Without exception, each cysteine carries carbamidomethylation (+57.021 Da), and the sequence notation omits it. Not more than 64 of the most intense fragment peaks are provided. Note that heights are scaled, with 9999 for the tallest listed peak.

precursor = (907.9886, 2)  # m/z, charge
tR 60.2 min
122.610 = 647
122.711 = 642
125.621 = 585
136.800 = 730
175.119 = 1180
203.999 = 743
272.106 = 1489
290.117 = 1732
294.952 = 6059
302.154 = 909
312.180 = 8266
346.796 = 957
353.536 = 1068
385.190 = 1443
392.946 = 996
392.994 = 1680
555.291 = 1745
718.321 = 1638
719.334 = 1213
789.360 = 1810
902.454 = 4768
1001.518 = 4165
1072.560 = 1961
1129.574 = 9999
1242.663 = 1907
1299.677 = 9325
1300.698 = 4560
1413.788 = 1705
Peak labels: 175.12 y(1), 272.11 b(3)-H2O, 290.12 b(3), 312.18 y(2), 385.19 b(4)-H2O, 555.29 b(6)-H2O, 718.32 y(5), 789.36 y(6), 902.45 y(7), 1001.52 y(8), 1072.56 y(9), 1129.57 y(10), 1242.66 y(11), 1299.68 y(12)
Ranked matches:
* MGTLLGLGAVLAYQDHR (confident)
Modifications: none | Chemical formula: C80H131N23O23S | Theoretical neutral mass: 1813.9509 Da | Error: +6.5 ppm | Intensity explained: 70% | Backbone bonds with an ion: 11 of 16 | From protein: Sulfite oxidase, mitochondrial (SUOX, P51687) | Residues: 58-74 | Taxon: Homo sapiens | Measured neutral mass: 1813.963 Da | Order not fixed by the main ion series: M1-T3, Y13-D15

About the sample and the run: Derived from Homo sapiens. The technique used to fragment the peptides was HCD.